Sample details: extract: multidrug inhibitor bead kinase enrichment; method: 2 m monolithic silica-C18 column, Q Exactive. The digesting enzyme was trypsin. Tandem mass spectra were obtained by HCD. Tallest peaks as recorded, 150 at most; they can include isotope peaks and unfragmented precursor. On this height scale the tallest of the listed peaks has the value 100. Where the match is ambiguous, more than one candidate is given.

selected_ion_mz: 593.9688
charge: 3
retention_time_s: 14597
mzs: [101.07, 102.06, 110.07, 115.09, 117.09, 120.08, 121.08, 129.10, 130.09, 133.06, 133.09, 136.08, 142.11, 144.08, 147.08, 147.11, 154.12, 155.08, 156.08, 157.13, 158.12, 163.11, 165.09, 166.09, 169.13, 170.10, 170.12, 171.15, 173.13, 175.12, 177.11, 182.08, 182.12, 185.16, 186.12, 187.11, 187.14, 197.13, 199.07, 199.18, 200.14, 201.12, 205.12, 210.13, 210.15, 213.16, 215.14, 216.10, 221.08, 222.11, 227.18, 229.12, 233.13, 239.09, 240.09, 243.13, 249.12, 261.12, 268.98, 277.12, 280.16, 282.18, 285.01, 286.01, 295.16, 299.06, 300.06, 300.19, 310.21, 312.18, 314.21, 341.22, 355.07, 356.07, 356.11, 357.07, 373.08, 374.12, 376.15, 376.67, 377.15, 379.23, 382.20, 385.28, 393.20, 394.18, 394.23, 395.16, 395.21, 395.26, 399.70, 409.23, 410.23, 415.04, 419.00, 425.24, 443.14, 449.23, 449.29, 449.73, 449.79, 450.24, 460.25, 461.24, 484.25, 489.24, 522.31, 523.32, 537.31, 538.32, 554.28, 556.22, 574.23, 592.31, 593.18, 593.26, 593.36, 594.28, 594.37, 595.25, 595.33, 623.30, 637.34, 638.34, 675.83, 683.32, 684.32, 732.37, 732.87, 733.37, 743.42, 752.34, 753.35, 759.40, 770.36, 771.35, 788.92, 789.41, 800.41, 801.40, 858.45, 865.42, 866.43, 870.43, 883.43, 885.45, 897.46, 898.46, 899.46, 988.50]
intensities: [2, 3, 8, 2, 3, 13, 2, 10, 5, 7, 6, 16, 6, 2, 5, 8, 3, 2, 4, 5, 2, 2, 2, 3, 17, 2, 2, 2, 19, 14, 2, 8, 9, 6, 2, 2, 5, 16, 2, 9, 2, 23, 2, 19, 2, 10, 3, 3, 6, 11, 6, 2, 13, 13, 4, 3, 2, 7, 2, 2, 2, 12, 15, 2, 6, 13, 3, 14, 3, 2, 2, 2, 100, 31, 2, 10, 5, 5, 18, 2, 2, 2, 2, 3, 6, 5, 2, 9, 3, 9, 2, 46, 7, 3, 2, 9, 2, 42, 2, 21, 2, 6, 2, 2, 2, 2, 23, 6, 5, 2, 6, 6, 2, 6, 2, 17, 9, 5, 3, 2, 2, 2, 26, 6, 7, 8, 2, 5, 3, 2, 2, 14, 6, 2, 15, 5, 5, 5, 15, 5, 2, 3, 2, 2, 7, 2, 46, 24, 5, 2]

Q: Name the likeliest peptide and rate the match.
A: PVIN(+0.98)EESLPYDIPHR
Probability: 99%
Other contenders: -

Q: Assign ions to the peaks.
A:
175.12 → y1
312.18 → y2
409.23 → y3
205.12 → y3^2
522.31 → y4
637.34 → y5
800.41 → y6
897.46 → y7
449.23 → y7^2
197.13 → b2
310.21 → b3
425.24 → b4
554.28 → b5
683.32 → b6
770.36 → b7
883.43 → b8
752.34 → b7-H2O
169.13 → a2
356.11 → int. N(+0.98)EE-H2O
374.12 → int. N(+0.98)EE
376.15 → int. PYD
461.24 → int. SLPY
489.24 → int. LPYD
102.06 → E immonium
110.07 → H immonium
136.08 → Y immonium
377.15 → int. PYD M+1
410.23 → y3 M+1
449.73 → y7^2 M+1
450.24 → y7^2 M+2
523.32 → y4 M+1
638.34 → y5 M+1
684.32 → b6 M+1
753.35 → b7-H2O M+1
898.46 → y7 M+1
899.46 → y7 M+2

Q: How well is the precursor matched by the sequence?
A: Calculation gives m/z 593.9686, hence an error of +0.4 ppm.

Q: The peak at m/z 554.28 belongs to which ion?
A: m/z 554.28 is due to b5, that is, the first 5 residues (PVINE), charge 1+.